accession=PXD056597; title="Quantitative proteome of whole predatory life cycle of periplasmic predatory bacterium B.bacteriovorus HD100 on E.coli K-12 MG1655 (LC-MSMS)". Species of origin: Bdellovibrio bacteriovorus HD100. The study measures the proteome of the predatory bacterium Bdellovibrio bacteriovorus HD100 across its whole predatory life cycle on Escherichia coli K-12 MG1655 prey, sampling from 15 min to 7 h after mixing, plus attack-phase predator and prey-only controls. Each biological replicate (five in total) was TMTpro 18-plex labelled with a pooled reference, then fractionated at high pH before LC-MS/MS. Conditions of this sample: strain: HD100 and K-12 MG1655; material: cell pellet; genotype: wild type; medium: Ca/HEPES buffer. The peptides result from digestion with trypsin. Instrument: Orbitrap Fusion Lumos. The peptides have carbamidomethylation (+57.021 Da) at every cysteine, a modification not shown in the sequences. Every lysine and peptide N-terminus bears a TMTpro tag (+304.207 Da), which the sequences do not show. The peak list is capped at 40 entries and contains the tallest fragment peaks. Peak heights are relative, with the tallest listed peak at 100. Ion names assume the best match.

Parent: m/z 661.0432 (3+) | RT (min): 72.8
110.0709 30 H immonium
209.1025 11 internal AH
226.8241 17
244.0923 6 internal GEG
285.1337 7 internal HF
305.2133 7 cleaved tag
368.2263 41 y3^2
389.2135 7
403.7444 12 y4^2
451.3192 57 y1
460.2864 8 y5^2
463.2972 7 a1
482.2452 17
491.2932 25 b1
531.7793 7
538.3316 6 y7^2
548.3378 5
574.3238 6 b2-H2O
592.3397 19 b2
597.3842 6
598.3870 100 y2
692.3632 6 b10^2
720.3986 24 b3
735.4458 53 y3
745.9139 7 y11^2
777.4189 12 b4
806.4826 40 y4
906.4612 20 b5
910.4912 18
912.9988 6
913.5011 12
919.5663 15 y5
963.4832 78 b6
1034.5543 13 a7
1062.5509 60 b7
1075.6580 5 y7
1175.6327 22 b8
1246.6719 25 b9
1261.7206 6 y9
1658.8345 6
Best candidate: WTQGEGVIAHFK
Posterior probability: 99%
Modified residues: only the fixed ones; Formula: C80[13C]14H143N19[15N]4O23; Precursor mass error: -0.0 ppm; Share of listed intensity explained: 88%; Bond coverage: 11 of 11; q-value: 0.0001; Protein's organism: Bdellovibrio bacteriovorus; Stretches of unproven order: none